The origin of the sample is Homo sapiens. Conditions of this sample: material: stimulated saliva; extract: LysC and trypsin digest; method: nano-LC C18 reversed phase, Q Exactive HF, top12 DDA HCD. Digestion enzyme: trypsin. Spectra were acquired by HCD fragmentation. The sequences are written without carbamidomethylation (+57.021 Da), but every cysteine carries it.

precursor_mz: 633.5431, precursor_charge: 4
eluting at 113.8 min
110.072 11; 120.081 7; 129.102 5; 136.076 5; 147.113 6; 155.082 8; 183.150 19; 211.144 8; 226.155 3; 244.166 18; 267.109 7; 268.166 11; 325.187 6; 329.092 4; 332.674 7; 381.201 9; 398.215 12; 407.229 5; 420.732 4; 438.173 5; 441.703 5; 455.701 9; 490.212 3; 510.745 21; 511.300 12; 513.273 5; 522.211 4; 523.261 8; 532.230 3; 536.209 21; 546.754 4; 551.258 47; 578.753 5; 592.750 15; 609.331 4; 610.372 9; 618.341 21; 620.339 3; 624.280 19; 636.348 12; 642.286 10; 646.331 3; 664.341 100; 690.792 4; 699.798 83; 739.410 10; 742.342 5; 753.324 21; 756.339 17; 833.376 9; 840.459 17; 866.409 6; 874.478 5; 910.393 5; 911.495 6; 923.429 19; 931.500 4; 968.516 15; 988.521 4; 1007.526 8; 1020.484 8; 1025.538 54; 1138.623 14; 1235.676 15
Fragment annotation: y1 (147.113); y2 (244.166); y3 (407.229); y5 (624.280); y6 (753.324); y7 (866.409); y8 (923.429); y9 (1020.484); y9 2+ (510.745); b4 2+ (267.109); b9 2+ (536.209); b10 2+ (592.750); b11 2+ (642.286); b12 2+ (699.798); b13 2+ (756.339); b15 2+ (833.376); y1-H2O (129.102); y2-H2O (226.155); b12-H2O 2+ (690.792); LPG internal (268.166); immonium H (110.072); immonium Y (136.076)
Best candidate: TCRN[+0.9840]PSGHCLVDLPGLEGCYPK
Confidence in the match: 99%
Other possibilities: none found
Mods: deamidation on N4
Mass error: +1.2 ppm
From protein: Mucin-5B (MUC5B, Q9HC84)
Neutral mass: 2530.143 Da
Order not shown by the fragments: T1-N4, P5-C9, G18-C19